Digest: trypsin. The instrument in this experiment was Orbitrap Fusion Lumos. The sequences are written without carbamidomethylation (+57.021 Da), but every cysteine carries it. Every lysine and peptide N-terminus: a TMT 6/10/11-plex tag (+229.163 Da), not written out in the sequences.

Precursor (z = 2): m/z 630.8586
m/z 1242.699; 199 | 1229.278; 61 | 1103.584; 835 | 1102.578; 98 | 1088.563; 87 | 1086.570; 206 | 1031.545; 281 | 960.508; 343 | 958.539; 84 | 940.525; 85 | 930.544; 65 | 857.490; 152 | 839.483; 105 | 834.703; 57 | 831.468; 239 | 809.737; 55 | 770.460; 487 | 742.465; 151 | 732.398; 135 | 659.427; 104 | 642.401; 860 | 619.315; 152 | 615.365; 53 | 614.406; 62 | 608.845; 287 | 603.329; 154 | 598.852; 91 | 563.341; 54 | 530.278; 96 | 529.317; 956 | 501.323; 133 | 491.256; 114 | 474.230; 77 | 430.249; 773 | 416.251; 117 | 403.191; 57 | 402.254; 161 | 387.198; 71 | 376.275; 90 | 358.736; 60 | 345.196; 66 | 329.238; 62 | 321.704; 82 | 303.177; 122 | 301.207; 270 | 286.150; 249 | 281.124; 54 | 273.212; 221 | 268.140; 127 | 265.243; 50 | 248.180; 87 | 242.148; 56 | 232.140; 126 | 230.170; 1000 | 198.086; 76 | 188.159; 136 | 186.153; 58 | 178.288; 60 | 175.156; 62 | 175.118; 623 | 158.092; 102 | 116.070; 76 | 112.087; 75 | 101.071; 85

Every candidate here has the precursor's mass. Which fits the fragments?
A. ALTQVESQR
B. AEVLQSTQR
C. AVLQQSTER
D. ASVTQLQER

Answer: B, AEVLQSTQR. Matched b and y ions: 6 for A, 14 for B, 3 for C and 3 for D.

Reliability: near certain, 99%
Fragment assignments:
mz,ion
101.071,imm. Q
112.087,imm. R-NH3
158.092,y1-NH3
175.118,y1
230.170,cleaved tag
242.148,internal-LQ
273.212,a1
286.150,y2-NH3
301.207,b1
303.177,y2
387.198,y3-NH3
402.254,a2
430.249,b2
474.230,y4-NH3
491.256,y4
501.323,a3
529.317,b3
614.406,a4
619.315,y5
642.401,b4
732.398,y6
742.465,a5
770.460,b5
831.468,y7
839.483,b6-H2O
857.490,b6
930.544,a7
940.525,b7-H2O
958.539,b7
960.508,y8